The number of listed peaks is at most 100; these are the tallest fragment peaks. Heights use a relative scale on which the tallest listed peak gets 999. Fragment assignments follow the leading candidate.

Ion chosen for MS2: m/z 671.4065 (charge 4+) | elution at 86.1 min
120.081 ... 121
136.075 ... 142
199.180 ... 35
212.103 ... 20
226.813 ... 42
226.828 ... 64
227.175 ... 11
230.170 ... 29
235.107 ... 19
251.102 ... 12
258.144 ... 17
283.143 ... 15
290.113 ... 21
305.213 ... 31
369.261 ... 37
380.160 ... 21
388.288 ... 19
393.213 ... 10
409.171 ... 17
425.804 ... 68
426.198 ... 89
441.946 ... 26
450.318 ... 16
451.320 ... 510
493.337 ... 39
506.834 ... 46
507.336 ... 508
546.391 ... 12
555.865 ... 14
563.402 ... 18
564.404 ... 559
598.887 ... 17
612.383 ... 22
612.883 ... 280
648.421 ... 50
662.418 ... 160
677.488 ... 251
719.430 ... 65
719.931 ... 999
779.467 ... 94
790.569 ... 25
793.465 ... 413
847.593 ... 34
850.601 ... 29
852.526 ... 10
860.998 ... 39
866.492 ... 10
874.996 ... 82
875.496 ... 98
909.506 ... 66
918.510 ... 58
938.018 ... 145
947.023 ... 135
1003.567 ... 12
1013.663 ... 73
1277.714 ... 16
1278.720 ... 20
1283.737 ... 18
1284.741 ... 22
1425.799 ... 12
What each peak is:
- 451.320: y1 +K(tmtpro)
- 564.404: y2 +L
- 677.488: y3 +I
- 790.569: y4 +I
- 847.593: y5 +G
- 369.261: b1^2+ +(tmtpro)-K(tmtpro)
- 850.601: b2 +L
- 425.804: b2^2+
- 1013.663: b3 +Y
- 507.336: b3^2+
- 555.865: b4^2+ +P
- 612.883: b5^2+ +N
- 662.418: b6^2+ +V
- 719.931: b7^2+ +D
- 793.465: b8^2+ +F
- 874.996: b9^2+ +Y
- 918.510: b10^2+ +S
- 947.023: b11^2+ +G
- 1003.567: b12^2+ +I
- 546.391: y2-H2O
- 909.506: b10-H2O^2+
- 938.018: b11-H2O^2+
- 199.180: int. II-CO
- 212.103: int. PN
- 227.175: int. II
- 251.102: int. YS
- 258.144: int. SGI
- 426.198: int. PNVD
- 120.081: imm F
- 136.075: imm Y
- 305.213: whole tag
- 875.496: b9^2+ 13C
Proposed sequence: (tmtpro)-K(tmtpro)LYPNVDFYSGIILK(tmtpro)
Assignment confidence: near certain, 99%
Modifications: a TMTpro tag on the N-terminus, a TMTpro tag on K1 and a TMTpro tag on K15
Monoisotopic mass: 2681.5978 Da
Intensity explained: 86%
Stretches of unproven order: none

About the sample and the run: Digestion protease: trypsin. Note that the instrument was Orbitrap Fusion Lumos.